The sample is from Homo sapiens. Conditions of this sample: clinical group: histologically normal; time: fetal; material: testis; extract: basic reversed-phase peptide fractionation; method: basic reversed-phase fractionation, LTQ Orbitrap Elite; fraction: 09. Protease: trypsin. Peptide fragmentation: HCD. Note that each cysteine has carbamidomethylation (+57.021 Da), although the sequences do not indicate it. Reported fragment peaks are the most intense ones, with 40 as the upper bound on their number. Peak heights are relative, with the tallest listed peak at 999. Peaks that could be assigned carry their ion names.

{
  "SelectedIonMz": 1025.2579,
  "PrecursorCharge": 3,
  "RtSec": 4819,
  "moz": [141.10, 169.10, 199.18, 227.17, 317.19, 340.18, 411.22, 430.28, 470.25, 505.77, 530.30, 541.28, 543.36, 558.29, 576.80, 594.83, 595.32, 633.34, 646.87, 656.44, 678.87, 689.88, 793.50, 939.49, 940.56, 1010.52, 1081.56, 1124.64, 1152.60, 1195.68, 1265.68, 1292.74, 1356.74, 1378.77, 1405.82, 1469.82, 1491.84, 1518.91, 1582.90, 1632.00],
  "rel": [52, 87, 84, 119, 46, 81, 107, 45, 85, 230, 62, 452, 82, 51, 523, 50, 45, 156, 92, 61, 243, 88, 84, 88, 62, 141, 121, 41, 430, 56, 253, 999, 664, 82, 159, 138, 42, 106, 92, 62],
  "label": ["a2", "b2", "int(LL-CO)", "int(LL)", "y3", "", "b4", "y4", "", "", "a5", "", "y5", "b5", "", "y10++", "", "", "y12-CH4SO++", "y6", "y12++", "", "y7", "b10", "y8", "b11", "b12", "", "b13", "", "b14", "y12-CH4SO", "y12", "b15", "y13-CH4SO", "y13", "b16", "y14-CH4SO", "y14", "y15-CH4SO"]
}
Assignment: PALEFGGPLGAAALLLLLPATM[+15.9949]FHLLLAAR
Posterior probability: 0.60
Could also be: APLEFGGPLGAAALLLLLPATM[+15.9949]FHLLLAAR (0.15)
Measured neutral mass: 3072.752 Da